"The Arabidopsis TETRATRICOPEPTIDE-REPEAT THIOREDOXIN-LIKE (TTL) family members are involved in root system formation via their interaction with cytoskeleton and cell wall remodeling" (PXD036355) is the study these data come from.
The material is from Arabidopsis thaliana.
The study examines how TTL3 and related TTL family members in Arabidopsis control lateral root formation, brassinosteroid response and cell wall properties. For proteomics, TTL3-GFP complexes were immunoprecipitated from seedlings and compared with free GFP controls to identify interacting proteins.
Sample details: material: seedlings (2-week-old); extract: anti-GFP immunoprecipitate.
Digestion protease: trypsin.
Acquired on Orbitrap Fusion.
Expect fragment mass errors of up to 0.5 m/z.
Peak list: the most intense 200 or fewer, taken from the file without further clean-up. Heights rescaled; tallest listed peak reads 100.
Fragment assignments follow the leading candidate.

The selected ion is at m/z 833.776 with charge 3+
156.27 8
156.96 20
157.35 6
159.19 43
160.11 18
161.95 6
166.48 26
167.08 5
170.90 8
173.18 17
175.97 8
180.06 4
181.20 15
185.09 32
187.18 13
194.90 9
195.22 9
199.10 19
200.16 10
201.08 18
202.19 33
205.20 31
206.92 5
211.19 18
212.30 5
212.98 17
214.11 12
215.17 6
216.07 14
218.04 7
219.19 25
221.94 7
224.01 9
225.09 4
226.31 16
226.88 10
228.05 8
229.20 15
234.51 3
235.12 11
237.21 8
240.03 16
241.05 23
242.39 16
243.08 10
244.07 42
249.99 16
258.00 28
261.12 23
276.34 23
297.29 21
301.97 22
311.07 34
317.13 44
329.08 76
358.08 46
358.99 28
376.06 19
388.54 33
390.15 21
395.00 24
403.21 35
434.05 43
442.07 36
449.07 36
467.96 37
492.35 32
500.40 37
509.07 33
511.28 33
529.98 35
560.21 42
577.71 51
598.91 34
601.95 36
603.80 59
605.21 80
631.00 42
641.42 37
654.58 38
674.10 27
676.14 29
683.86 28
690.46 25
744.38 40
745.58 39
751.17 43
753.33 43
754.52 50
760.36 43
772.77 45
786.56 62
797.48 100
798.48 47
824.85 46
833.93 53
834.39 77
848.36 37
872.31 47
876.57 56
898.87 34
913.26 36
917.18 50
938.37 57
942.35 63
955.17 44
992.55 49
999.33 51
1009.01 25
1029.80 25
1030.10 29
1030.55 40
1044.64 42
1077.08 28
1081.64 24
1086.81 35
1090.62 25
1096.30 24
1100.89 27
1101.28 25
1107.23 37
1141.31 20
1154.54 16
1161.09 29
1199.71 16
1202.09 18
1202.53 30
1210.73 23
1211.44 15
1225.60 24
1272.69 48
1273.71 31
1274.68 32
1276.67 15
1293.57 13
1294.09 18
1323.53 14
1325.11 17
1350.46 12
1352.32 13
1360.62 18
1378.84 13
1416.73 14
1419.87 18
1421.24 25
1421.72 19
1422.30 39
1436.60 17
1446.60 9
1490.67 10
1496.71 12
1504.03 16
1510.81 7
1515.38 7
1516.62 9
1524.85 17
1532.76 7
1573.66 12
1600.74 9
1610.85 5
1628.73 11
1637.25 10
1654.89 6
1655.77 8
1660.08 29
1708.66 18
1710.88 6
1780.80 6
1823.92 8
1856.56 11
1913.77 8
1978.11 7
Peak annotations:
- 167.08: y2++
- 403.21: y3
- 202.19: y3++
- 797.48: y7
- 1272.69: y12
- 1710.88: y16
- 1823.92: y17
- 1029.80: y19++
- 258.00: b3
- 329.08: b4
- 442.07: b5
- 605.21: b6
- 676.14: b7
- 751.17: b15++
- 240.03: b3-H2O
- 311.07: b4-H2O
- 500.40: y4 or y9++
- 798.48: y7 isotope
- 1273.71: y12 isotope
Candidate: AGEALYALGAYFATTTTPVTPAK(cam)K, 0.65 / AGEALYALGAYFATTTTPVTPAKK(cam), 0.05